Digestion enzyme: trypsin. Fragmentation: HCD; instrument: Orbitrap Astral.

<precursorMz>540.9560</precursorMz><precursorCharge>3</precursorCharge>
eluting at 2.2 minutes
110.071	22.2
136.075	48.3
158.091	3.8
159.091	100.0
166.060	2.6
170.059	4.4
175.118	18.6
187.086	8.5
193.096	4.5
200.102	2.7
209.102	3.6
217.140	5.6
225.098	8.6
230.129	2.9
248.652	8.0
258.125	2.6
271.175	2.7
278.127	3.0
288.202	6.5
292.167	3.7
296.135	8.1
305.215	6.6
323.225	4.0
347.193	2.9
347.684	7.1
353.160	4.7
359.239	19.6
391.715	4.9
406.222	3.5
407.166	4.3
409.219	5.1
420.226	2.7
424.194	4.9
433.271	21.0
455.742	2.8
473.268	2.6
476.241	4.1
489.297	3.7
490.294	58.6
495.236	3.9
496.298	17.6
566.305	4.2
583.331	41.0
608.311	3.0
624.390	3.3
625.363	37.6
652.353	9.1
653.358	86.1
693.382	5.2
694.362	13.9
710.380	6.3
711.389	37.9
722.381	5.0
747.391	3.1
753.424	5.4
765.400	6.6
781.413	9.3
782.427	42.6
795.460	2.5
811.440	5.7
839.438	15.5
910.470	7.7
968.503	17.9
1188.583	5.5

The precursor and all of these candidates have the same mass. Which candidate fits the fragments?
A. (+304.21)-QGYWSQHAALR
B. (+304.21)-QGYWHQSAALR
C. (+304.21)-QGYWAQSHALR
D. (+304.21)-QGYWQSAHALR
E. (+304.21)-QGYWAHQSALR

(+304.21)-QGYWAQSHALR, option C. Matched fragment ions of the b and y series: 11 for A, 11 for B, 17 for C, 13 for D and 13 for E.

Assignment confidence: near certain, 99%
Marked peaks:
| m/z | ion |
|---|---|
| 110.07 | H immonium |
| 136.08 | Y immonium |
| 158.09 | y1-NH3+ |
| 159.09 | W immonium |
| 175.12 | y1+ |
| 200.10 | int AQ |
| 209.10 | int HA |
| 225.10 | int SH |
| 230.13 | int WA-CO |
| 248.65 | y4++ |
| 258.13 | int WA |
| 271.18 | y2-NH3+ |
| 278.13 | int SHA-H2O |
| 288.20 | y2+ |
| 292.17 | y5++ |
| 296.14 | int SHA |
| 305.22 | whole tag |
| 347.19 | y6-H2O++ |
| 347.68 | y6-NH3++ |
| 359.24 | y3+ |
| 391.72 | y7++ |
| 409.22 | int SHAL |
| 424.19 | int AQSH |
| 433.27 | b1+ |
| 473.27 | b2-NH3+ |
| 476.24 | y8-NH3++ |
| 490.29 | b2+ |
| 496.30 | y4+ |
| 566.31 | y5-NH3+ |
| 583.33 | y5+ |
| 625.36 | a3+ |
| 653.36 | b3+ |
| 693.38 | y6-H2O+ |
| 694.36 | y6-NH3+ |
| 711.39 | y6+ |
| 765.40 | y7-NH3+ |
| 782.43 | y7+ |
| 811.44 | a4+ |
| 839.44 | b4+ |
| 910.47 | b5+ |
| 968.50 | y8+ |
| 1188.58 | y10+ |